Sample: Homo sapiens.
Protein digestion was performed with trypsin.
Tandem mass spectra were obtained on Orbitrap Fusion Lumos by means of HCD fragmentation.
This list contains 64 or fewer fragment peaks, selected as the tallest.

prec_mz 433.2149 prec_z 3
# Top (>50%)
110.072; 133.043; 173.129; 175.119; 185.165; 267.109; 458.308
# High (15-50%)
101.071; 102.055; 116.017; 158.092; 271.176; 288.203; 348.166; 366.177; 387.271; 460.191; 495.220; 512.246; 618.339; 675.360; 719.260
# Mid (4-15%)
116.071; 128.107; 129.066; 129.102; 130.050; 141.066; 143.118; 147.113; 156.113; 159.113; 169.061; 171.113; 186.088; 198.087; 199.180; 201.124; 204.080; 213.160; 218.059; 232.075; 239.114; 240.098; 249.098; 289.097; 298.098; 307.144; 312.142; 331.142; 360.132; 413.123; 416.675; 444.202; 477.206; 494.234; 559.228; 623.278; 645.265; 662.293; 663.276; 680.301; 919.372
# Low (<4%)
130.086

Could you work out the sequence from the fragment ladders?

The 3+ precursor at m/z 433.2149 corresponds to a neutral mass of 1296.623 Da.

With water plus a proton (19.018) as the starting point, the y ladder from the C-terminus reads:
y1 175.119: +156.101 = R
y2 288.203: +113.084 = L/I
y3 387.271: +99.068 = V
y4 458.308: +71.037 = A
y5 618.339: +160.031 = C(+57.02)
y6 675.360: +57.021 = G
From the final y ion to the whole peptide (MH+): 622.27 = a gap that this step does not resolve

Beginning at a proton (1.007), read the b ions from the N-terminus:
b2 267.109: +266.102 = a gap that may be E + H (this step gives no order)
b3 366.177: +99.068 = V
b4 495.220: +129.043 = E
b5 623.278: +128.058 = Q
b6 680.301: +57.023 = G

The steps fix {266.102}VEQGC[Carbamidomethyl]AVLR, where a mass stands for residues that they leave open. L is written for L/I.

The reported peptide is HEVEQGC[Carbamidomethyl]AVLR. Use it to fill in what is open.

HE weighs 266.102, for the gap of 266.102.
The whole peptide comes to 1296.624 Da, against 1296.623 measured.

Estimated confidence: 0.99
Peak assignments: 458.31 (y4), 175.12 (y1), 133.04 (imm C(cam)), 185.17 (internal-VL-CO), 267.11 (b2), 110.07 (imm H), 387.27 (y3), 495.22 (b4), 101.07 (imm Q), 288.20 (y2), 366.18 (b3), 675.36 (y6), 348.17 (b3-H2O), 618.34 (y5), 102.06 (imm E), 271.18 (y2-NH3), 158.09 (y1-NH3), 213.16 (internal-VL), 680.30 (b6), 143.12 (internal-AV-CO), 239.11 (a2), 171.11 (internal-AV), 623.28 (b5), 249.10 (b2-H2O), 289.10 (internal-GC[Carbamidomethyl]A), 204.08 (internal-C[Carbamidomethyl]A-CO), 477.21 (b4-H2O), 186.09 (internal-QG), 232.08 (internal-C[Carbamidomethyl]A), 331.14 (internal-C[Carbamidomethyl]AV), 663.28 (b6-NH3), 662.29 (b6-H2O), 218.06 (internal-GC[Carbamidomethyl]), 312.14 (b5^2)